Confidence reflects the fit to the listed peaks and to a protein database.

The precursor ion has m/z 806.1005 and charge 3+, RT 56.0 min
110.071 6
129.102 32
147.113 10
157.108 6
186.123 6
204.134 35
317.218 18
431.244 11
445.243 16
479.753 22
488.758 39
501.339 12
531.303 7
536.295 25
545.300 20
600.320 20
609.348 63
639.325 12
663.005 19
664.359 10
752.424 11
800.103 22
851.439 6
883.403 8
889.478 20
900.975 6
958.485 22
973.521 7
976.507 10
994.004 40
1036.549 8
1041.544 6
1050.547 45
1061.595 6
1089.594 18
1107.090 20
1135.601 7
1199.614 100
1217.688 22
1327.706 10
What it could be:
1. RPIAQWHSLKPEEEVDALLGK 99%
Chemical formula: C109H174N30O32; Monoisotopic mass: 2415.2910 Da; Mass error: -4.7 ppm; Matched intensity: 88%; Cleavages seen: 13 of 20; Neutral mass: 2415.280 Da
Assignments:
110.071 6 imm(H)
129.102 32 y1-H2O
147.113 10 y1
157.108 6 unassigned
186.123 6 y2-H2O
204.134 35 y2
317.218 18 y3
431.244 11 unassigned
445.243 16 b7++
479.753 22 b8-H2O++
488.758 39 b8++
501.339 12 y5
531.303 7 unassigned
536.295 25 b9-H2O++
545.300 20 b9++
600.320 20 unassigned
609.348 63 b10++
639.325 12 unassigned
663.005 19 unassigned
664.359 10 y12++
752.424 11 b6
800.103 22 precursor-H2O+++
851.439 6 b14++
883.403 8 unassigned
889.478 20 b7
900.975 6 b15++
958.485 22 b16++
973.521 7 y9
976.507 10 b8
994.004 40 b17++
1036.549 8 unassigned
1041.544 6 b18-H2O++
1050.547 45 b18++
1061.595 6 a9
1089.594 18 b9
1107.090 20 b19++
1135.601 7 b20++
1199.614 100 y11
1217.688 22 b10
1327.706 10 y12

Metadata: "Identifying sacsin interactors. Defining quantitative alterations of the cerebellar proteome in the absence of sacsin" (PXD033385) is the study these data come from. Species listed for the study: Homo sapiens and Mus musculus. Digest: trypsin. For these spectra the fragmentation method was HCD.